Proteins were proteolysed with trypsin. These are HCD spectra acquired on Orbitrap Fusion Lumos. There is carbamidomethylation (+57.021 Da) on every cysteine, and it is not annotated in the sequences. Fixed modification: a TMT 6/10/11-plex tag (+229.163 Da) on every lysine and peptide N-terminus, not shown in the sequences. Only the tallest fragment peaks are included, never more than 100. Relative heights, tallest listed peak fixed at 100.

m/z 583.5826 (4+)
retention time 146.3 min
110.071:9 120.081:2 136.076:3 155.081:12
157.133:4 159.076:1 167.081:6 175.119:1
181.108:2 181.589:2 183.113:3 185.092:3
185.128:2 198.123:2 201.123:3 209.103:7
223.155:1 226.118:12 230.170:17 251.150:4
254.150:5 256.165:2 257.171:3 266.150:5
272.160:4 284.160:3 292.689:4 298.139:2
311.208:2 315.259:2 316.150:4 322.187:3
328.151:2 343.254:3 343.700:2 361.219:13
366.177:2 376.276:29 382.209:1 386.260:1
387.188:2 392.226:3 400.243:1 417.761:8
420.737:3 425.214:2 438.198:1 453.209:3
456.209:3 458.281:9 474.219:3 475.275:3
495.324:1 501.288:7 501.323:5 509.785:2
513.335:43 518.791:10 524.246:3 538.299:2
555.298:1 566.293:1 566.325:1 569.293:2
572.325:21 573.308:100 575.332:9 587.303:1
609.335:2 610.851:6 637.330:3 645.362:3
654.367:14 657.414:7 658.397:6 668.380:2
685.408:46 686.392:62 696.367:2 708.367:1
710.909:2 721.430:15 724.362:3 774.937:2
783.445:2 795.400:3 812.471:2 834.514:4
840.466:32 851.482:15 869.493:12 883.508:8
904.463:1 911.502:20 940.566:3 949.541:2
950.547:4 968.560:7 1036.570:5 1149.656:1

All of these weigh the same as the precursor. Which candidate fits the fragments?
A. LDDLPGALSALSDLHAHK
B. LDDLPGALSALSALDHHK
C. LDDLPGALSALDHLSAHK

The peptide is LDDLPGALSALSDLHAHK (A). The matched b and y ions number 25 for A, 20 for B and 19 for C.

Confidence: 0.99
Labelled peaks: 376.276 -> y1 | 513.335 -> y2 | 257.171 -> y2++ | 292.689 -> y3++ | 721.430 -> y4 | 361.219 -> y4++ | 834.514 -> y5 | 417.761 -> y5++ | 949.541 -> y6 | 475.275 -> y6++ | 1036.570 -> y7 | 518.791 -> y7++ | 1149.656 -> y8 | 575.332 -> y8++ | 610.851 -> y9++ | 654.367 -> y10++ | 710.909 -> y11++ | 774.937 -> y13++ | 343.254 -> b1 | 458.281 -> b2 | 573.308 -> b3 | 686.392 -> b4 | 783.445 -> b5 | 840.466 -> b6 | 911.502 -> b7 | 495.324 -> y2-H2O | 509.785 -> y7-H2O++ | 566.325 -> y8-H2O++ | 645.362 -> y10-H2O++ | 555.298 -> b3-H2O | 668.380 -> b4-H2O | 315.259 -> a1 | 658.397 -> a4 | 812.471 -> a6 | 883.508 -> a7 | 155.081 -> int PG | 157.133 -> int AL-CO | 159.076 -> int SA | 181.108 -> int HA-CO | 183.113 -> int LS-H2O | 185.128 -> int AL | 201.123 -> int LS | 209.103 -> int HA | 223.155 -> int LH-CO | 226.118 -> int PGA | 251.150 -> int LH | 254.150 -> int ALS-H2O | 272.160 -> int ALS | 298.139 -> int LSD-H2O | 316.150 -> int LSD | 322.187 -> int LHA | 366.177 -> int DLH | 387.188 -> int ALSD | 453.209 -> int SDLH | 110.071 -> imm(H) | 230.170 -> whole tag